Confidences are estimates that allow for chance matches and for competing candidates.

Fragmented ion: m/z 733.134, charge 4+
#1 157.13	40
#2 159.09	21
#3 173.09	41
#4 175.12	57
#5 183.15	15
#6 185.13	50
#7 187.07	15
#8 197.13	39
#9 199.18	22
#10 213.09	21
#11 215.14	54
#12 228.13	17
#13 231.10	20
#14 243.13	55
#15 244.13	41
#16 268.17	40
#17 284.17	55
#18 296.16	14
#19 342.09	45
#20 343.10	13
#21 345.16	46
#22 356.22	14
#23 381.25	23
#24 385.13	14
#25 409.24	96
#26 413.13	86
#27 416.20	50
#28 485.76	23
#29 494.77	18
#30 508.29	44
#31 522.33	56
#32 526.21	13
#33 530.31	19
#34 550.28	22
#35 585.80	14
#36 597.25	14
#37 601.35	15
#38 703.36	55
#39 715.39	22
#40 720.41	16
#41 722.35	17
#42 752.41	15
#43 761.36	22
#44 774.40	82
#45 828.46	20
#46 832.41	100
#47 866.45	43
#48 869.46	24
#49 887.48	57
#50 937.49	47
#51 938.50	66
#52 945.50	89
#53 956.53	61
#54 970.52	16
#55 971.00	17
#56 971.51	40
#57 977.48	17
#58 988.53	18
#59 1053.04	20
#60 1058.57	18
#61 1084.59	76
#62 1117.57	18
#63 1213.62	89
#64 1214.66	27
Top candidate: KGETTSVALTEAC(cam)LAAIEGAGALNAFVHK
Reliability: highly likely
Chemical formula: C127H209N35O42S | Intensity explained: 37% | Backbone bonds with an ion: 13 of 28 | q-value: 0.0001 | Protein match: Glutamyl-tRNA(Gln) amidotransferase subunit A (gatA, Q5LP80) | Position in protein: 18-46 | Species: Ruegeria pomeroyi | Stretches of unproven order: K1-V7, A12-I17, G19-A20, G21-A22, F26-V27, H28-K29
Peak identities: 284.17 is y2; 345.16 is internal-AC(cam)L; 416.20 is internal-AC(cam)LA; 485.76 is b10-H2O^2+; 494.77 is b10^2+; 530.31 is y4; 550.28 is b11-H2O^2+; 585.80 is b12-H2O^2+; 601.35 is y5; 703.36 is b7; 715.39 is y6; 722.35 is b14-H2O^2+; 774.40 is b8; 828.46 is y7; 869.46 is b9-H2O; 887.48 is b9; 956.53 is y9; 970.52 is b10-H2O; 971.51 is y19^2+; 988.53 is b10; 1084.59 is y11; 1117.57 is b11; 1213.62 is y12

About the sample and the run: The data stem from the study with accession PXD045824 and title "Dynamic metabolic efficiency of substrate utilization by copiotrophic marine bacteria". Species in the dataset: Alteromonas macleodii and Ruegeria pomeroyi DSS-3. The sample: strain: DSS-3; material: cells; medium: acetate. The digestion used trypsin. The instrument was Orbitrap Fusion.